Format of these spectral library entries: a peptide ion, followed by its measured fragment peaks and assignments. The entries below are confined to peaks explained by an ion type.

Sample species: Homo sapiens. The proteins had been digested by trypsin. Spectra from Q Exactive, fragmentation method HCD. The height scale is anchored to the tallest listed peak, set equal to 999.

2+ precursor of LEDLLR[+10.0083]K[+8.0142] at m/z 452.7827
102.0554 171 immonium E
137.1162 95 y1-H2O
155.1272 55 y1
201.1235 69 int(DL-CO)
215.1388 876 a2
229.1175 52 int(DL)
243.1329 200 b2
321.2358 74 y2
358.1599 138 b3
387.2342 179 y6-H2O++
396.2389 52 y6++
434.3199 201 y3
508.3070 72 int(DLLR[+10.0083])
547.4025 428 y4
662.4292 999 y5
773.4619 131 y6-H2O
791.4709 643 y6
Certainty: good